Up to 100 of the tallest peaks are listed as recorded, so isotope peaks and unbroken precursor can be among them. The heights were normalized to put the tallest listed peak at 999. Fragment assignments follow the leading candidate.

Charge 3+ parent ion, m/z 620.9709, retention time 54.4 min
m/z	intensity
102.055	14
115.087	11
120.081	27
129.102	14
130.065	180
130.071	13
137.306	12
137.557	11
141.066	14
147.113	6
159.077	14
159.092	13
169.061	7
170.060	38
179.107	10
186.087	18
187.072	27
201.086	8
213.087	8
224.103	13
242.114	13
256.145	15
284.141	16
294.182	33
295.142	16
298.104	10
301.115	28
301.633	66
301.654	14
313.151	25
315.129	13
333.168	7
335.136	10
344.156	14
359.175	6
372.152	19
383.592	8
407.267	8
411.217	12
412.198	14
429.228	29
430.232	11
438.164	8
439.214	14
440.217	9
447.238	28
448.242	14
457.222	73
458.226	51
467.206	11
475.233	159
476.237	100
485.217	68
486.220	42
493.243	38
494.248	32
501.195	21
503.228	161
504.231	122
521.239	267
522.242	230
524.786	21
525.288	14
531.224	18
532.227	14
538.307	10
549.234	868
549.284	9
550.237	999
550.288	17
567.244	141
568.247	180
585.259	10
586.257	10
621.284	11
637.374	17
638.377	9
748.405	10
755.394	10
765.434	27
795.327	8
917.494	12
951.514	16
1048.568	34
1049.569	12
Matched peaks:
immonium E: 102.055
immonium F: 120.081
y1-H2O: 129.102
y1: 147.113
a2: 159.077
immonium W: 159.092
b2-H2O: 169.061
b2: 187.072
y2: 294.182
b3: 301.115
a4: 344.156
b4: 372.152
y3: 407.267
b5: 501.195
y8++: 524.786
y8++ isotope: 525.288
y4: 538.307
y5: 637.374
y5 isotope: 638.377
y6-NH3: 748.405
y6: 765.434
b9-H2O: 795.327
y7: 951.514
y8: 1048.568
y8 isotope: 1049.569
Best hit: GENAEPGSAPWQVMLFK - 90%
Modified residues: none; Calculated mass: 1859.8876 Da; Mass error: +1.7 ppm; Neutral mass: 1859.891 Da

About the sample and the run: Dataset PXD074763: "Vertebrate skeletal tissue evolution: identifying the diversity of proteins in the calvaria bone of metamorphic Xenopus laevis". The sample was obtained from Xenopus laevis. Sample details: material: calvaria bone (frontoparietal); time: stage NF60 (metamorphic tadpole). The peptides come from proteins digested with trypsin. MS instrument: Q Exactive HF-X | fragmentation: HCD.